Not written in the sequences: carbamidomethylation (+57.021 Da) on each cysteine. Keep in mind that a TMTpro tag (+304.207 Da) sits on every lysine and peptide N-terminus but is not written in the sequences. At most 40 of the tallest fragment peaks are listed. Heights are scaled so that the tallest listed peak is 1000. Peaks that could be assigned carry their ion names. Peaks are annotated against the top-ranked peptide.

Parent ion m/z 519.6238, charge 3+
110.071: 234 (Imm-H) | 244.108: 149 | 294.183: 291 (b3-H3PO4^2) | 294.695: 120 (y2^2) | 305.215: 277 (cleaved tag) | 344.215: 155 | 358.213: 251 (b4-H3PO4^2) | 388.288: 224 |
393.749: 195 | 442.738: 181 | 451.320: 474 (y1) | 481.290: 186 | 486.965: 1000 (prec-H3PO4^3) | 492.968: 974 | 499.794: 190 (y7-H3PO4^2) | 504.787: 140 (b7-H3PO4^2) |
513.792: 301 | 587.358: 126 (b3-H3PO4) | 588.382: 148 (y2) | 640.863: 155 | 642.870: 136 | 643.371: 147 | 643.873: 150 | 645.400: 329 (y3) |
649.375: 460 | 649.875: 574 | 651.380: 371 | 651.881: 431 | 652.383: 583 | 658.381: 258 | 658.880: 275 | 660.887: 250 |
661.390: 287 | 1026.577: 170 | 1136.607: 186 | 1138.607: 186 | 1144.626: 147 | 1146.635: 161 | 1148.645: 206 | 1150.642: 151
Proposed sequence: RGS[Phospho]QVGHK [secure]
PTMs: phosphorylation on S3; Elemental formula: C51[13C]14H112N17[15N]4O20P; Calculated mass: 1555.8481 Da; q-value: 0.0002; Source protein: RRP12-like protein (RRP12, Q5JTH9); Neutral mass: 1555.850 Da; Order taken from the database: R1-V5

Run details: The material is from Homo sapiens. Sample conditions: strain: HEC-50B; material: cells; time: 12 days culture; extract: phosphopeptides (Fe-NTA enrichment); mixed conditions: wild type and MAPK14 knockout, 2D monolayer and 3D spheroid; fraction: 3. Digestion protease: trypsin. Which instrument and fragmentation? Orbitrap Exploris 480 and HCD.